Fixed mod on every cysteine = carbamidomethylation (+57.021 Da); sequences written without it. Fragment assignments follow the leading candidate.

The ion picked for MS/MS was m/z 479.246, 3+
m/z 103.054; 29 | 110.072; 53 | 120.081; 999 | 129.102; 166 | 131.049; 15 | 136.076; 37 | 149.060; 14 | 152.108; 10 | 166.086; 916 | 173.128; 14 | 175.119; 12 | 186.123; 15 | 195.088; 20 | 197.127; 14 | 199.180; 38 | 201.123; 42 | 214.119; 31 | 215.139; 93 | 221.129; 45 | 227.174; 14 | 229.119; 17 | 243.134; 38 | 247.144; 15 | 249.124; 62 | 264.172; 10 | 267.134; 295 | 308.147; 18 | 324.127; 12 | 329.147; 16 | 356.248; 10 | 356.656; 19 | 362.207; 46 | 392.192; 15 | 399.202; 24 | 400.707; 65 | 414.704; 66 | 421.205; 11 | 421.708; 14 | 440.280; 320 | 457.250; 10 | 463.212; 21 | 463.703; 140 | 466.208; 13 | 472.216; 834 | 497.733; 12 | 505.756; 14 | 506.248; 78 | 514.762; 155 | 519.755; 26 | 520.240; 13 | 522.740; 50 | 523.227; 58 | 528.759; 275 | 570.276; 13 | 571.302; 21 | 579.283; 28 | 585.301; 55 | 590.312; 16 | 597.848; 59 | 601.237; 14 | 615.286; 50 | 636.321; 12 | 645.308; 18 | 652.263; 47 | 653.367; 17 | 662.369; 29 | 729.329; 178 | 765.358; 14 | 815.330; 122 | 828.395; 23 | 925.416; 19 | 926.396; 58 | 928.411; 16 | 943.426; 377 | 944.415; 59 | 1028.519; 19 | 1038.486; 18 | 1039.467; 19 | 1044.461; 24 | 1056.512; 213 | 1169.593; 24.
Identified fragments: 110.07: imm(H) | 120.08: imm(F) | 136.08: imm(Y) | 166.09: y1 | 186.12: int. NV-CO | 195.09: int. GH | 197.13: int. LT-H2O | 199.18: int. IL-CO | 201.12: int. DI-CO | 214.12: int. NV | 215.14: int. LT | 227.17: int. IL | 229.12: int. DI | 249.12: y2-H2O | 264.17: a2 | 267.13: y2 | 308.15: b5++ | 329.15: int. NVD | 356.66: b6-NH3++ | 362.21: y3-H2O | 414.70: b7++ | 421.21: b3 | 463.21: b8-H2O++ | 463.70: b8-NH3++ | 466.21: int. HNVD | 472.22: b8++ | 519.76: b9-H2O++ | 520.24: b9-NH3++ | 528.76: b9++ | 585.30: b10++ | 590.31: y5-H2O | 615.29: b5 | 645.31: y11-H2O++ | 729.33: b6 | 828.40: b7 | 925.42: b8-H2O | 926.40: b8-NH3 | 943.43: b8 | 1028.52: a9 | 1038.49: b9-H2O | 1056.51: b9 | 1169.59: b10
Putative IDs:
#1 KYEGHNVDILTF: 99%
Modified residues: none; Theoretical neutral mass: 1434.7143 Da; Intensity explained: 76%; Source protein: UTP--glucose-1-phosphate uridylyltransferase (SMACR_04810, A0A8S8ZWD4); Species: Sordaria macrospora; Termini: one end was not made by the enzyme

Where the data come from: Sampled organism(s): Sordaria macrospora. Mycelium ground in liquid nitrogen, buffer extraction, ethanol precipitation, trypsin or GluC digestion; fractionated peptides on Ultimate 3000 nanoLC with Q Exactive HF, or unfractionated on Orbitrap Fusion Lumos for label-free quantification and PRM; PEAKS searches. The sample: strain: R19027 (wild type); genotype: wild type; genome: PRJNA391581; material: mycelium; time: 7 days; medium: BMM liquid medium; method: trypsin digestion, pH 8. Proteolysis: trypsin.